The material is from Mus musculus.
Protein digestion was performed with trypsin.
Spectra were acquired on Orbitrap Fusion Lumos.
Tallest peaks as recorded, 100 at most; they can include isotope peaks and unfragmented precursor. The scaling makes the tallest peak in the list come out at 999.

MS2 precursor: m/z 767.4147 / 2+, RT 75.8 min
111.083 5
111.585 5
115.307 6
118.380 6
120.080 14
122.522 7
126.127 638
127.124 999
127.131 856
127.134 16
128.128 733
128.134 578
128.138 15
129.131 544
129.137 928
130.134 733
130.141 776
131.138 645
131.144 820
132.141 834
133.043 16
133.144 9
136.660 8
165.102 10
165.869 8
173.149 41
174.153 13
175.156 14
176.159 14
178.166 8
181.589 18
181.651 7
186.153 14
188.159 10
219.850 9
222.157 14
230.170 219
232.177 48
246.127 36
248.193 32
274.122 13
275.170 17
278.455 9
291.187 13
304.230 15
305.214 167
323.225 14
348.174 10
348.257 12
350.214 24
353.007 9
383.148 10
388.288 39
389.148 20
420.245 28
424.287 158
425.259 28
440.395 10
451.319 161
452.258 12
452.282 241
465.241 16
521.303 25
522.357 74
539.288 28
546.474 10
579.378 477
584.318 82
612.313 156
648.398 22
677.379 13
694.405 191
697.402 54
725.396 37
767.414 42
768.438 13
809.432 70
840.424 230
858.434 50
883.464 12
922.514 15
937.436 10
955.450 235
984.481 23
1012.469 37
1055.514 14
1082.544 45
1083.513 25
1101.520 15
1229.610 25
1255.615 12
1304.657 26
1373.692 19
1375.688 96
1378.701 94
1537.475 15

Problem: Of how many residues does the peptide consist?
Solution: 8 residues in total.

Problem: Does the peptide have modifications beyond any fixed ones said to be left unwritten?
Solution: Yes, the peptide is modified: a TMTpro tag on the N-terminus, carbamidomethylation on C2, deamidation on N5 and a TMTpro tag on K8.

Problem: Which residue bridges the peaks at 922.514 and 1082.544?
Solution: The interval measures 160.030 and matches cysteine (C) with carbamidomethylation, residue mass 160.031.

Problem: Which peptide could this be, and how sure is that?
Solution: (tmtpro)-FC(cam)LDN(deam)GAK(tmtpro) [99%]

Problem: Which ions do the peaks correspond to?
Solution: 120.080 = F immonium | 126.127 = tag reporter | 127.124 = tag reporter | 127.131 = tag reporter | 127.134 = tag reporter | 128.128 = tag reporter | 128.134 = tag reporter | 128.138 = tag reporter | 129.131 = tag reporter | 129.137 = tag reporter | 130.134 = tag reporter | 130.141 = tag reporter | 131.138 = tag reporter | 131.144 = tag reporter | 132.141 = tag reporter | 133.043 = C(cam) immonium | 133.144 = tag reporter | 246.127 = int. C(cam)L-CO | 274.122 = int. C(cam)L | 305.214 = tag ion | 389.148 = int. C(cam)LD | 424.287 = a1+ | 451.319 = y1+ | 452.282 = b1+ | 522.357 = y2+ | 579.378 = y3+ | 584.318 = a2+ | 612.313 = b2+ | 677.379 = y4-NH3+ | 694.405 = y4+ | 697.402 = a3+ | 725.396 = b3+ | 767.414 = precursor++ | 809.432 = y5+ | 840.424 = b4+ | 922.514 = y6+ | 937.436 = b5-H2O+ | 955.450 = b5+ | 984.481 = a6+ | 1012.469 = b6+ | 1055.514 = a7+ | 1082.544 = y7+ | 1083.513 = b7+